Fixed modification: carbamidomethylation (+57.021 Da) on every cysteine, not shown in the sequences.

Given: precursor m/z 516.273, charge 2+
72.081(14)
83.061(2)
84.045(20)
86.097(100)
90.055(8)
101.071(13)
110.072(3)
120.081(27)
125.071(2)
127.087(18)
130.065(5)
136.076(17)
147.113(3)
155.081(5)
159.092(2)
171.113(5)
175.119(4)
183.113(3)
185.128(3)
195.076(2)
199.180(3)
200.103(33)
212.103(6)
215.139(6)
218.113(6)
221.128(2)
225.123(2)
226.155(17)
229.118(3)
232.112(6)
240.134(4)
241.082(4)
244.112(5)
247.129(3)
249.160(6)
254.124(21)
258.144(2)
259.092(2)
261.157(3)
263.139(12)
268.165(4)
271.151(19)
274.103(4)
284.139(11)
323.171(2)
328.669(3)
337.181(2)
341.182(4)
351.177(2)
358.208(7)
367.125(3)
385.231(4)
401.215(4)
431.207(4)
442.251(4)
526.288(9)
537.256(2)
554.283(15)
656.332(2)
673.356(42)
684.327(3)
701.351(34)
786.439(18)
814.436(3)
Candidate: NRPWFIQA (prob. 98%)
Formula: C49H70N14O11
Calculated mass: 1030.5348 Da
Backbone bonds with an ion: 5 of 7
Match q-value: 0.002
Protein match: ADP-ribosylation factor 1 (ARF1, P11076)
Position in protein: 150-157
Fragment matches: 86.097: immonium L/I, 673.356: a5, 701.351: b5, 200.103: y2-H2O, 120.081: immonium F, 254.124: b2-NH3, 84.045: immonium Q-NH3, 271.151: b2, 786.439: a6, 554.283: b4, 101.071: immonium Q, 526.288: a4, 90.055: y1, 218.113: y2, 431.207: int PWF, 684.327: b5-NH3, 814.436: b6, 159.092: immonium W, 537.256: b4-NH3, 351.177: b5(2+)

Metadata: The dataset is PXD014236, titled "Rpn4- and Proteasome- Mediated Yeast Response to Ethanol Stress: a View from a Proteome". This one is from Saccharomyces cerevisiae. Experimental condition: medium: YPD. The digest was prepared with trypsin. The experiment used Q Exactive HF as its mass spectrometer.